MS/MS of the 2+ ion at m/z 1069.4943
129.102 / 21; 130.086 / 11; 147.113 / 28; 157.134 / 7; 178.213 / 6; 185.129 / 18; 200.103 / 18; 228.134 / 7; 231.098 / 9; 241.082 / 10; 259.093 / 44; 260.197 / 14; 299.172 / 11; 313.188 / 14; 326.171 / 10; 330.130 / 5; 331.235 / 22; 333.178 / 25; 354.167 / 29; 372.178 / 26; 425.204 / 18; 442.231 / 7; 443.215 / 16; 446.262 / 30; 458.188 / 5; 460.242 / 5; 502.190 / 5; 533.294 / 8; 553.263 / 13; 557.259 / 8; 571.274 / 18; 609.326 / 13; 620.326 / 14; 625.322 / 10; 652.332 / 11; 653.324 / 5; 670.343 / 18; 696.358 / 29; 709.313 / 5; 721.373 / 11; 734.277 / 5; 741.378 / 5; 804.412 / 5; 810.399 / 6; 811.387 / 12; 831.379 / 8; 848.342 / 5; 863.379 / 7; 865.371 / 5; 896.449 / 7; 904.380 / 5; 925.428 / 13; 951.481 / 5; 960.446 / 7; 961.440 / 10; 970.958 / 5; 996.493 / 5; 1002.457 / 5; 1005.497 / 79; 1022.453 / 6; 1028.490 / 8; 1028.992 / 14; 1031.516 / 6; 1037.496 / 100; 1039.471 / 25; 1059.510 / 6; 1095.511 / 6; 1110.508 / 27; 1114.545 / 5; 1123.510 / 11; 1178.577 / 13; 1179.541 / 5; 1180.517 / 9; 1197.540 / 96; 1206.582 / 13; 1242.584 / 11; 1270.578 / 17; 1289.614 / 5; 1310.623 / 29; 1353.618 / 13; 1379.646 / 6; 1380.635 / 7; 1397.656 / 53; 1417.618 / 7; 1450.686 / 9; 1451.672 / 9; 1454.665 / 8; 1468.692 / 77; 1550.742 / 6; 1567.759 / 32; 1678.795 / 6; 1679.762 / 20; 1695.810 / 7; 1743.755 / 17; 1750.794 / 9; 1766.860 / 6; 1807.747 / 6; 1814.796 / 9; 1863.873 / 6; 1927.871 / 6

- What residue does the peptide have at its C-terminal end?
  Lysine, K.

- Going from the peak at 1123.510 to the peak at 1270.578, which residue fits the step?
  Measured gap 147.068 versus residue mass 147.068: a match to phenylalanine (F).

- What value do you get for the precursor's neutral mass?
  Subtract 1.00728 from the m/z and multiply the result by 2: 2136.974 Da.

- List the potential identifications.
  LALDM[+15.9949]ERDYFM[+15.9949]TSSDALK
Chance of being right: 99%

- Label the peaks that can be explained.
  y_1 = 147.113, y_2 = 260.197, y_3 = 331.235, y_4 = 446.262, y_5 = 533.294, y_6 = 620.326, y_7 = 721.373, y_14^2 = 863.379, b_2 = 185.129, b_8 = 960.446, b_9 = 1123.510, b_10 = 1270.578, b_11 = 1417.618, b_11^2 = 709.313, b_15 = 1807.747, b_15^2 = 904.380, y_1-H2O = 129.102, y_1-NH3 = 130.086, y_8-CH4SO = 804.412, y_9-CH4SO = 951.481, y_10-CH4SO = 1114.545, y_14-CH4SO^2 = 831.379, b_6-CH4SO = 625.322, b_8-CH4SO = 896.449, b_9-CH4SO = 1059.510, b_10-CH4SO = 1206.582, b_11-CH4SO = 1353.618, b_12-CH4SO = 1454.665, b_15-CH4SO = 1743.755, b_16-CH4SO = 1814.796, b_17-CH4SO = 1927.871, a_2 = 157.134, a_9 = 1095.511, a_10 = 1242.584, parent-CH4SO^2 = 1037.496

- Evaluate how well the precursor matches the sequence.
  The mass error is +1.5 ppm, as the calculated m/z is 1069.4927.